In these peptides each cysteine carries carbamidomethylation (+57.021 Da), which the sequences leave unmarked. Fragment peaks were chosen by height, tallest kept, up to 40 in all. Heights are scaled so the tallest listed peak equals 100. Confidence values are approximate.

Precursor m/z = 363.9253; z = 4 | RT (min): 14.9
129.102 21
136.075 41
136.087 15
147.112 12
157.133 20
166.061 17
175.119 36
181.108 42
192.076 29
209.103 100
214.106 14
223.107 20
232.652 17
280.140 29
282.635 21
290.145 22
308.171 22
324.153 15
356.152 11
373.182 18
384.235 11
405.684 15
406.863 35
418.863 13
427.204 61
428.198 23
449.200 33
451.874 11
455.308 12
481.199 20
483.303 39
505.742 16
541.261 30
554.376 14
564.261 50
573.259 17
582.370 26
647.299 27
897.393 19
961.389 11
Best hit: VAHALSYM(ox)HHDR - 99%
Modified residues: oxidation on M8
Calculated mass: 1451.6728 Da
Mass error: -0.5 ppm
Measured neutral mass: 1451.672 Da
Peptide ends: one end was not made by the enzyme
Order taken from the database: A4-L5, S6-Y7
Fragment ions:
427.204 → y3
564.261 → y4
136.075 → imm Y
175.119 → y1
449.200 → y7-CH4SO^2+
541.261 → y9-CH4SO^2+
280.140 → internal AHA
647.299 → y5-CH4SO
428.198 → y10^3+
290.145 → y2
308.171 → b3
282.635 → y4^2+
481.199 → y7^2+
897.393 → y7-CH4SO
573.259 → y9^2+
324.153 → y5-CH4SO^2+
214.106 → y3^2+
451.874 → y11^3+
961.389 → y7
356.152 → y5^2+

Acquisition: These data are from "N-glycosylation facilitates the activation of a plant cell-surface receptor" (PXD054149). Sample organism: Arabidopsis thaliana. The protein sample was treated with trypsin for digestion. Measured on Orbitrap Fusion Lumos (HCD).